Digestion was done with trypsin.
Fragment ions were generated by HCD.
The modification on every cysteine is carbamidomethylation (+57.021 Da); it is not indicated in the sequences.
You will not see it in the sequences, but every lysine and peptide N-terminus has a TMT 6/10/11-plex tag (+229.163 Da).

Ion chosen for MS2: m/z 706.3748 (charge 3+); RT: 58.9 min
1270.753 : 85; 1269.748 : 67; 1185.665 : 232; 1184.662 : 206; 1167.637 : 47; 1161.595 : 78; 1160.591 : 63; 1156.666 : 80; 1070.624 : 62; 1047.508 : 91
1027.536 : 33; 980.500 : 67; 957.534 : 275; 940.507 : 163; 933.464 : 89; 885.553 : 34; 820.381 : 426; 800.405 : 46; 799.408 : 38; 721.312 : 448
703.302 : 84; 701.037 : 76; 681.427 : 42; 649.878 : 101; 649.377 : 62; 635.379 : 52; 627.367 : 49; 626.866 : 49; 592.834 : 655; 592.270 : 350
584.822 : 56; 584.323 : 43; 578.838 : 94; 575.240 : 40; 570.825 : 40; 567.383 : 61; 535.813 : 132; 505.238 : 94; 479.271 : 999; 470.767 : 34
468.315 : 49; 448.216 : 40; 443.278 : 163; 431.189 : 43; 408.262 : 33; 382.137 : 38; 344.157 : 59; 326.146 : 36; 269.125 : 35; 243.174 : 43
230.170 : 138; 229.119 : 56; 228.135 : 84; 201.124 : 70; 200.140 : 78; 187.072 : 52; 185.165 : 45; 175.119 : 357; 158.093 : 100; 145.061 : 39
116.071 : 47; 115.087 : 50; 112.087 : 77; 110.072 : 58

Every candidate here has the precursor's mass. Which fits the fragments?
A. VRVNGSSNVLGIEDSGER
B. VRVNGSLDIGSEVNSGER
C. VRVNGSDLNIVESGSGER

C, peptide VRVNGSDLNIVESGSGER. Matched b and y ions per candidate: 3 for A, 6 for B and 17 for C.

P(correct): 99%
Explained peaks: 112.087 = R-NH3 immonium, 145.061 = int. GS, 158.093 = y1-NH3+, 175.119 = y1+, 187.072 = int. GE, 200.140 = int. LN-CO, 201.124 = int. DL-CO, 228.135 = int. LN, 229.119 = int. DL, 230.170 = whole tag, 243.174 = b2++, 344.157 = y3-NH3+, 431.189 = y4-NH3+, 448.216 = y4+, 468.315 = b2-NH3+, 479.271 = b7++, 505.238 = y5+, 535.813 = b8++, 567.383 = b3-NH3+, 575.240 = y6-NH3+, 584.323 = b9-NH3++, 584.822 = b9-NH3++ 13C, 592.270 = y6+, 592.834 = b9++, 649.377 = b10++, 681.427 = b4-NH3+, 703.302 = y7-H2O+, 721.312 = y7+, 820.381 = y8+, 933.464 = y9+, 940.507 = b7-NH3+, 957.534 = b7+, 1047.508 = y10+, 1070.624 = b8+, 1156.666 = a9+, 1160.591 = y11+, 1161.595 = y11+ 13C, 1167.637 = b9-NH3+, 1184.662 = b9+, 1185.665 = b9+ 13C